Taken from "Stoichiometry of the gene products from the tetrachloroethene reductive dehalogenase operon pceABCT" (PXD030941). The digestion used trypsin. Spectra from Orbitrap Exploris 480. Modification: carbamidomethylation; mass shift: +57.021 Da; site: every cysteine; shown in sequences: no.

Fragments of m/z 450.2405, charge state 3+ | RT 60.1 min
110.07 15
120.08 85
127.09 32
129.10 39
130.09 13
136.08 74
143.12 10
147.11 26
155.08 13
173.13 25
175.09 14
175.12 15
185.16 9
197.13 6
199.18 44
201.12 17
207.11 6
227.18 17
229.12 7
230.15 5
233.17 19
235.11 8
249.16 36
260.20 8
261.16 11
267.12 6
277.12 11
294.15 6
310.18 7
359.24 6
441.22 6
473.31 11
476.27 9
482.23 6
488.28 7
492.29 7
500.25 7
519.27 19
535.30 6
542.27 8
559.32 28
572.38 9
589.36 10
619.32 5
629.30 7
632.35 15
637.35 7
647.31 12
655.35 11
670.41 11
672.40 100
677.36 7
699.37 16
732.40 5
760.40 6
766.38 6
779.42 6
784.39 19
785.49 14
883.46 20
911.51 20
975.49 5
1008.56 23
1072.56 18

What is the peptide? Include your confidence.
#1 LYPGLNHLFM(ox)K (0.99)

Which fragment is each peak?
imm(H) at 110.07, imm(F) at 120.08, y1-H2O at 129.10, y1-NH3 at 130.09, imm(Y) at 136.08, y1 at 147.11, y2-CH4SO at 230.15, a2 at 249.16, y2-NH3 at 277.12, y2 at 294.15, y3 at 441.22, int. PGLNH at 519.27, int. PGLNHL at 632.35, y8-CH4SO at 911.51, y9-CH4SO at 1008.56, y9 at 1072.56

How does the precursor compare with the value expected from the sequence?
That is an error of -0.9 ppm, since the calculated m/z is 450.2409.